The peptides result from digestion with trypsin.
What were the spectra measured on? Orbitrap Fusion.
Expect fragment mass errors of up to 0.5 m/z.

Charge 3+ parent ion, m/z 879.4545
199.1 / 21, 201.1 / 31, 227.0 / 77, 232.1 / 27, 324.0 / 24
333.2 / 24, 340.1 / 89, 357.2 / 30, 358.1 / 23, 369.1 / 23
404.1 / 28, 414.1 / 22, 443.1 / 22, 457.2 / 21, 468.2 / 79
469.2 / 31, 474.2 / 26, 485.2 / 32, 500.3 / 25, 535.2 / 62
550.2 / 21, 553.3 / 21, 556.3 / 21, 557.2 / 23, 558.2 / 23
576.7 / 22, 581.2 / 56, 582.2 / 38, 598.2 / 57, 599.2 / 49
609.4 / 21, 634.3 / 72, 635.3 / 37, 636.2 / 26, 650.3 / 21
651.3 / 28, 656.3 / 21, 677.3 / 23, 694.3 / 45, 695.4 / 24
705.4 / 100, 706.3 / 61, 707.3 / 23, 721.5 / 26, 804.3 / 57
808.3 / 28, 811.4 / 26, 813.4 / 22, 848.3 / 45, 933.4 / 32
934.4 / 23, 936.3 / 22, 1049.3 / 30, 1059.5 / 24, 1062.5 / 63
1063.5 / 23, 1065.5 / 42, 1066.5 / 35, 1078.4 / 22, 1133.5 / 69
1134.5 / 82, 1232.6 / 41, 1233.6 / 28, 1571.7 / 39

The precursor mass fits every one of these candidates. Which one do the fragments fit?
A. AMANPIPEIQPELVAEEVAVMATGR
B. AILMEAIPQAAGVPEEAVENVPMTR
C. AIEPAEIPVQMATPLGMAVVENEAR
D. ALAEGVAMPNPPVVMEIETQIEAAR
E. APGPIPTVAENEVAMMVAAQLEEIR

(A)

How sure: 99%
Identified fragments:
- y(2), 232.1
- y(3), 333.2
- y(4), 404.1
- b(5), 485.2
- y(5), 535.2
- b(6)-NH3, 581.2
- b(6), 598.2
- y(6), 634.3
- y(6) isotope, 635.3
- b(7)-H2O, 677.3
- y(7), 705.4
- y(8), 804.3
- y(9), 933.4
- y(9) isotope, 934.4
- y(10), 1062.5
- y(10) isotope, 1063.5
- b(10), 1065.5
- b(10) isotope, 1066.5
- y(11), 1133.5
- y(12), 1232.6
- y(12) isotope, 1233.6
- y(15), 1571.7